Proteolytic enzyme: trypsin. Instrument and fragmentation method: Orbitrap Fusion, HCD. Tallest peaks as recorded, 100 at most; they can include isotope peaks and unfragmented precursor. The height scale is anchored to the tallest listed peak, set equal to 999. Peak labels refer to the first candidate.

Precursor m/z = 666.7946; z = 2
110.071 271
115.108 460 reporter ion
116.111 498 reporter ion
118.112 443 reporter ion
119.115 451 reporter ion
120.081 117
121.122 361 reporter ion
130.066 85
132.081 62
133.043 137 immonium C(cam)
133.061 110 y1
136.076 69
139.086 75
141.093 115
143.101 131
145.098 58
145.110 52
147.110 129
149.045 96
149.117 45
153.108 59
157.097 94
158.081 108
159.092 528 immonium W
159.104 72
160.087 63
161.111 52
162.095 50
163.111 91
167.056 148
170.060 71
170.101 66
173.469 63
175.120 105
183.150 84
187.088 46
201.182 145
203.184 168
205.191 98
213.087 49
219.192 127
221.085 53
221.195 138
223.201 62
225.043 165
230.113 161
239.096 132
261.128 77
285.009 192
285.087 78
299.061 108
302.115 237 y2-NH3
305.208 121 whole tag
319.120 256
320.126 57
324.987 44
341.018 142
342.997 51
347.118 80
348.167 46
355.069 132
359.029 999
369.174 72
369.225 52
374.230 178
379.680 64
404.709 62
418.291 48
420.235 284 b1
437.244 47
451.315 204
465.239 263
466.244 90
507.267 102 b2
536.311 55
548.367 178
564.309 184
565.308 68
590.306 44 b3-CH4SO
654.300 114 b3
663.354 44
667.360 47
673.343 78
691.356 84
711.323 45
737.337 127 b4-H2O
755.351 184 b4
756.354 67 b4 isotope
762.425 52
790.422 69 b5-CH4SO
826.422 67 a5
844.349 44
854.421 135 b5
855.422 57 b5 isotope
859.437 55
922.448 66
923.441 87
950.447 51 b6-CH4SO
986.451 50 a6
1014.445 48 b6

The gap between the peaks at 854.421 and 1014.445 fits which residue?
The gap amounts to 160.024; the matching residue is cysteine (C) with carbamidomethylation at residue mass 160.031.

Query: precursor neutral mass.
A neutral mass of 1331.575 Da follows from (m/z − 1.00728) × 2.

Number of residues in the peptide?
8 amino acid residues.

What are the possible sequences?
[+304.2054]-DSM[+15.9949]TVC[+57.0215]WN
Assignment confidence: confident
Alternative assignments: nothing close

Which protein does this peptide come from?
Titin (A0A480SN35), residues 18608 to 18615; it is shared, with other genes numbering 19.

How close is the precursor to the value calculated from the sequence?
Against the calculated m/z of 666.7969, the error is -3.5 ppm.